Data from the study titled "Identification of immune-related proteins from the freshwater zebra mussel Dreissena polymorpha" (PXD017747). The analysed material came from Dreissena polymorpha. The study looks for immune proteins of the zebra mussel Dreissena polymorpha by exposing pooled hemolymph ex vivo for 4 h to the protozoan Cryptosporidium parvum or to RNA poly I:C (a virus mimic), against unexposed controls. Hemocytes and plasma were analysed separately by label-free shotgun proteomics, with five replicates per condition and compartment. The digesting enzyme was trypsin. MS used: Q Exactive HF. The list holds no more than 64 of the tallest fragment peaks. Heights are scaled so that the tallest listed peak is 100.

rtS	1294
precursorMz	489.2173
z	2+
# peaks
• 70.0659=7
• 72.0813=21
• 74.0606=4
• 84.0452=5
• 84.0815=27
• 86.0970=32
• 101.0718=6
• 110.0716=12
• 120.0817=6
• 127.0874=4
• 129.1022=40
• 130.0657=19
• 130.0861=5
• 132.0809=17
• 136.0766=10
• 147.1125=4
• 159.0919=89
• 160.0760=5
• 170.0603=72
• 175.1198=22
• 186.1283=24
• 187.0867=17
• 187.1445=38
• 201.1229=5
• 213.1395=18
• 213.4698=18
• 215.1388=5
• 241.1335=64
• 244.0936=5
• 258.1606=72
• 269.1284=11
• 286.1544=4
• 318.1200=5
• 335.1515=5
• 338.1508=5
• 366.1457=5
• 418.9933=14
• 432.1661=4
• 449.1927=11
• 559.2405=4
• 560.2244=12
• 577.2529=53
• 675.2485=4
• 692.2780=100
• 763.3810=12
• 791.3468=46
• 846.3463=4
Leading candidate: WVDQNC(cam)R
Certainty: high, 99%
PTMs: carbamidomethylation on C6
Formula: C40H60N14O13S
Intensity explained: 48%
Precursor neutral mass: 976.420 Da
Residues the ladder does not order: none
Matched peaks:
- y1, 175.12
- y2, 335.15
- y3, 449.19
- y4, 577.25
- y5, 692.28
- y6, 791.35
- b2, 286.15
- y2-17, 318.12
- y3-17, 432.17
- y4-18, 559.24
- y4-17, 560.22
- y5-17, 675.25
- a2, 258.16
- int DQ, 244.09
- imm. V, 72.08
- imm. Q-17, 84.05
- imm. Q, 101.07
- imm. W, 159.09